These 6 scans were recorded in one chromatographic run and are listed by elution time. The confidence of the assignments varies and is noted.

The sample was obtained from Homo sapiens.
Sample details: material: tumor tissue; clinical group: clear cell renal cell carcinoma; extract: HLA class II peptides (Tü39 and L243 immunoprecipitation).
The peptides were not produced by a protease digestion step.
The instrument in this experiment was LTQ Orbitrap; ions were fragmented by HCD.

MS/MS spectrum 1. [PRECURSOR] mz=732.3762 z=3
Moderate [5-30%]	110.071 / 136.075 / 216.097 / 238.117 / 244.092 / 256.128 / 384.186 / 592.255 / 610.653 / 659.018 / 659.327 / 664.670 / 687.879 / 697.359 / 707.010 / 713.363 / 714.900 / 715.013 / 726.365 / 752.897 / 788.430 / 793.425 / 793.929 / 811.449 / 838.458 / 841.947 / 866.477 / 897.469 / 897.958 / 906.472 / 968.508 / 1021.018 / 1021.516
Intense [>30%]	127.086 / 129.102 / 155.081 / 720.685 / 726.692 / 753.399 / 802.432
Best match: GPTQEFKKRTTVMVKNEDS
Probability: 90%
Mods: none
Monoisotopic mass: 2194.1052 Da
Observed mass: 2194.107 Da
Order not shown by the fragments: F6-M13, N16-S19
Assignments: 127.086 = a2; 155.081 = b2; 216.097 = NE-CO internal; 238.117 = b3-H2O; 244.092 = NE internal; 256.128 = b3; 384.186 = b4; 592.255 = y5; 713.363 = y18^3; 726.365 = prec-H2O^3; 726.692 = prec-NH3^3; 752.897 = b13^2; 753.399 = b13^2 M+1; 793.425 = b14-H2O^2; 793.929 = b14-H2O^2 M+1; 802.432 = b14^2; 841.947 = y14^2; 866.477 = b15^2; 897.958 = y15-NH3^2; 906.472 = y15^2; 1021.018 = y17^2; 1021.516 = y17^2 M+1

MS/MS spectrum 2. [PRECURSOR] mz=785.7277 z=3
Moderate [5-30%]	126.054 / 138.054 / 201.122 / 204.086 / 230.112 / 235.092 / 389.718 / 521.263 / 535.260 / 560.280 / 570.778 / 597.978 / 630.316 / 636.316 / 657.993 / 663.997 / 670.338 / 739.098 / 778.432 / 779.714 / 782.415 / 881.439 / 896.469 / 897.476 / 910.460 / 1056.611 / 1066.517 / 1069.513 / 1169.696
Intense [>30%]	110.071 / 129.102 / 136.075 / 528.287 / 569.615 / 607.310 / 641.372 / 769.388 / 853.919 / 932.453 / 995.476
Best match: NGGARLAEYHAKATEHLSTLSE
Probability: 90%
Mods: none
Monoisotopic mass: 2354.1615 Da
Observed mass: 2354.161 Da
Order not shown by the fragments: N1-E8, K12-A13, T14-H16, S18-L20, S21-E22
Assignments: 110.071 = Imm-H; 136.075 = Imm-Y; 235.092 = y2; 535.260 = b10^2; 570.778 = b11^2; 670.338 = b13^2; 769.388 = b8; 779.714 = prec-H2O^3; 853.919 = b16^2; 910.460 = b17^2; 932.453 = b9; 1069.513 = b10

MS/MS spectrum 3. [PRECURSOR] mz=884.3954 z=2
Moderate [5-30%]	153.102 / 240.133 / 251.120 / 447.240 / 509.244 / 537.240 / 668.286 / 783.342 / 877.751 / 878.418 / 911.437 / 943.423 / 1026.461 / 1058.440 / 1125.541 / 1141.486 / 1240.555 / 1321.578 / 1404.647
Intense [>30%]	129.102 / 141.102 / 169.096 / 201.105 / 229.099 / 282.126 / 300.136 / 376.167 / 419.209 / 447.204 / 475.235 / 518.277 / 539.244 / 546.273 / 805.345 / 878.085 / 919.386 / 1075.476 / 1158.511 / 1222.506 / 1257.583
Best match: APMFVM(ox)GVNHEKYDN
Probability: 99%
Mods: oxidation on M6
Monoisotopic mass: 1766.7756 Da
Observed mass: 1766.776 Da
Order not shown by the fragments: A1-P2, G7-V8, K12-N15
Assignments: 141.102 = a2; 169.096 = b2; 201.105 = PM-CO internal; 229.099 = PM internal; 282.126 = b3-H2O; 300.136 = b3; 376.167 = PMF internal; 419.209 = a4; 447.204 = b4; 475.235 = PMFV internal; 509.244 = NHEK internal; 518.277 = a5; 539.244 = y4; 546.273 = b5; 668.286 = y5; 805.345 = y6; 919.386 = y7; 1058.440 = y9-NH3; 1075.476 = y9; 1158.511 = y10-CH4SO; 1222.506 = y10; 1257.583 = y11-CH4SO; 1321.578 = y11; 1404.647 = y12-CH4SO

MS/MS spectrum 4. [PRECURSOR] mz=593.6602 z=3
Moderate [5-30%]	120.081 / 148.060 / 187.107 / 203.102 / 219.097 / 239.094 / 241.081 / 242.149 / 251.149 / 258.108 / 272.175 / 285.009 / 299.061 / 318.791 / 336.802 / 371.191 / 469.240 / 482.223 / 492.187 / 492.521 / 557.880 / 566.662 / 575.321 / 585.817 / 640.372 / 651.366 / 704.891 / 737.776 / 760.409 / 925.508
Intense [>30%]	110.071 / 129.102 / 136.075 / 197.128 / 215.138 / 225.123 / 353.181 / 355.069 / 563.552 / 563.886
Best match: ELQEIQLKEAKHIAE
Probability: 60%
Other possibilities: EIQEIQLKEAKHIAE (prob. 25%)
The sequence fits with Ile and with Leu.
Observed mass: 1777.959 Da
Assignments for the leading candidate: 110.071 = Imm-H; 148.060 = y1; 215.138 = a2; 219.097 = y2; 225.123 = b2-H2O; 353.181 = b3-H2O; 371.191 = b3; 469.240 = y4; 482.223 = b4-H2O; 575.321 = y10-NH3^2; 640.372 = y11^2; 704.891 = y12^2; 760.409 = y13-NH3^2; 925.508 = y8

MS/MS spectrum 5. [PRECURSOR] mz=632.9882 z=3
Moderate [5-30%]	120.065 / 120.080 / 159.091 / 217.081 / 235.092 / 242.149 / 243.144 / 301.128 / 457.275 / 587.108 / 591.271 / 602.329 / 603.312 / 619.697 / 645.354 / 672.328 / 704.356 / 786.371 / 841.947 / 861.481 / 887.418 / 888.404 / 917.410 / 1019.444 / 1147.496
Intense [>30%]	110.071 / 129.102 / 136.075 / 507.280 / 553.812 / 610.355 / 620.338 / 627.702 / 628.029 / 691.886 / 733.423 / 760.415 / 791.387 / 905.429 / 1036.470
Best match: KNTLYLQMNSLRAEDT
Probability: 99%
Mods: none
Monoisotopic mass: 1895.9411 Da
Observed mass: 1895.943 Da
Order not shown by the fragments: K1-N2, T3-L4, R12-E14
Assignments: 120.065 = y1; 136.075 = Imm-Y; 217.081 = y2-H2O; 235.092 = y2; 242.149 = LQ internal; 243.144 = b2; 457.275 = b4; 591.271 = y5; 602.329 = b5-H2O; 603.312 = b5-NH3; 620.338 = b5; 704.356 = y6; 733.423 = b6; 791.387 = y7; 861.481 = b7; 887.418 = y8-H2O; 888.404 = y8-NH3; 905.429 = y8; 1019.444 = y9-NH3; 1036.470 = y9; 1147.496 = y10-NH3

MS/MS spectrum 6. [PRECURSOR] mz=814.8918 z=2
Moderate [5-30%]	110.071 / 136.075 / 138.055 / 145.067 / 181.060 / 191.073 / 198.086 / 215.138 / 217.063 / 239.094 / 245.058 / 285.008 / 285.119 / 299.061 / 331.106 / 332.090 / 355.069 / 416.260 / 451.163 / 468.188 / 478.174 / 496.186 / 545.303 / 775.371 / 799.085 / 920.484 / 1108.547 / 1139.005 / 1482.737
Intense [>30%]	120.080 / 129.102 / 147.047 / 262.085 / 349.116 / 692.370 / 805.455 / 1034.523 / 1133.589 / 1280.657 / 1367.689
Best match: M(ox)NSFVNDIFERIAG
Probability: 99%
Mods: oxidation on M1
Monoisotopic mass: 1627.7664 Da
Observed mass: 1627.769 Da
Order not shown by the fragments: M1-N2, R11-G14
Assignments: 120.080 = Imm-F; 198.086 = b2-CH4SO; 245.058 = b2-NH3; 262.085 = b2; 285.119 = b3-CH4SO; 331.106 = b3-H2O; 332.090 = b3-NH3; 349.116 = b3; 416.260 = y4; 468.188 = a4; 478.174 = b4-H2O; 496.186 = b4; 545.303 = y5; 692.370 = y6; 805.455 = y7; 920.484 = y8; 1034.523 = y9; 1133.589 = y10; 1280.657 = y11; 1367.689 = y12